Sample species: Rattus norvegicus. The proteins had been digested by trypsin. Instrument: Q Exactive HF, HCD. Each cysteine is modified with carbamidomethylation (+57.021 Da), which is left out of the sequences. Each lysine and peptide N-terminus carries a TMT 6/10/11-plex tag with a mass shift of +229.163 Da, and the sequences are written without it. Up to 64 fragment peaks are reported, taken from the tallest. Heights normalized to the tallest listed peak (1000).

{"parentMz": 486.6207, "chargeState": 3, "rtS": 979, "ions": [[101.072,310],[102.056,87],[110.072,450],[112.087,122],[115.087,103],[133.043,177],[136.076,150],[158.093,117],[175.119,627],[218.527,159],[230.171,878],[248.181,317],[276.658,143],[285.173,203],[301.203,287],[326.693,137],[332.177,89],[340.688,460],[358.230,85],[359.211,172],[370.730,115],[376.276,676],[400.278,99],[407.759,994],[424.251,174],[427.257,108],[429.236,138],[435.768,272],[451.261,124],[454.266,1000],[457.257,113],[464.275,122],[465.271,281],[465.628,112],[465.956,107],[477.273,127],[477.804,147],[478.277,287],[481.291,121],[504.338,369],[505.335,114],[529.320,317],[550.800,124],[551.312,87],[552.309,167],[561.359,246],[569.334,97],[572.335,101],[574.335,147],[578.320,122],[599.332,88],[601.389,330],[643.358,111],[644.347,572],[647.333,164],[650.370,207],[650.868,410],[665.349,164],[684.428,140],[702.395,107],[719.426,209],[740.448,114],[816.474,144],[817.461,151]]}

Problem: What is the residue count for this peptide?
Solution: Residues: 9.

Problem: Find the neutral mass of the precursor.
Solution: 1456.840 Da; that is (m/z − 1.00728) times 3.

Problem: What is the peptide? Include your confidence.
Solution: AIDN[Deamidated]GRPQK (prob. 98%)

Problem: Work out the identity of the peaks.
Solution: y1 (376.276) | y2 (504.338) | y3 (601.389) | y5^2 (407.759) | y6^2 (465.271) | b1 (301.203) | b3 (529.320) | b4 (644.347) | b6^2 (429.236) | y4-NH3 (740.448) | y4-NH3^2 (370.730) | imm. Q (101.072) | imm. R-NH3 (112.087) | tag ion (230.171)

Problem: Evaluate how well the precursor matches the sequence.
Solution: The calculated m/z is 486.6207, so the error is -0.1 ppm.